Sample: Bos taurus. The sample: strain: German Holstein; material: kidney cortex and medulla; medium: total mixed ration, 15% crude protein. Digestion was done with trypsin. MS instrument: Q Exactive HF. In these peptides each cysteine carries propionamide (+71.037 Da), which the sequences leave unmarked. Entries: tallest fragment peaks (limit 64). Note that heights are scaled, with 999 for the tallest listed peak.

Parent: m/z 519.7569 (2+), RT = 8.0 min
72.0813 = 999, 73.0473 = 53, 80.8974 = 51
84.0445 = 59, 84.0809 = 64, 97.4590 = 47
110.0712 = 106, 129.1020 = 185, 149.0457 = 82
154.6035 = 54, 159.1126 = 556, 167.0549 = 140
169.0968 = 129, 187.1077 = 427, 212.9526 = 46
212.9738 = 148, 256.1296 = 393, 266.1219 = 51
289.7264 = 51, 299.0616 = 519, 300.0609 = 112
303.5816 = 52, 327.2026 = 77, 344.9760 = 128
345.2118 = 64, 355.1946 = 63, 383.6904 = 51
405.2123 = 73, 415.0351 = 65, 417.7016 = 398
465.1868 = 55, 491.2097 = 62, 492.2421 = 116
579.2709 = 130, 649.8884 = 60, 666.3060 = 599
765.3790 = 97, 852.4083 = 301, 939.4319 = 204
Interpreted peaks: 72.0813 imm(V); 84.0809 imm(K-NH3); 129.1020 y(1)-H2O; 159.1126 a(2); 169.0968 b(2)-H2O; 187.1077 b(2); 256.1296 b(3)-H2O; 355.1946 b(4)-H2O; 405.2123 y(4); 417.7016 y(9)-H2O++; 492.2421 y(5); 579.2709 y(6); 666.3060 y(7); 765.3790 y(8); 852.4083 y(9); 939.4319 y(10)
Peptide: VSSVSSSSGNK (confident)
PTMs: none | Mass error: +0.3 ppm | Matched intensity: 69% | Backbone bonds with an ion: 7 of 10 | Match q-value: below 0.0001 | Source protein: Zinc finger C2HC domain-containing protein 1A (ZC2HC1A, A4FUE7) | Species: Bos taurus | Observed mass: 1037.499 Da | Residues whose order the peaks leave open: S8-K11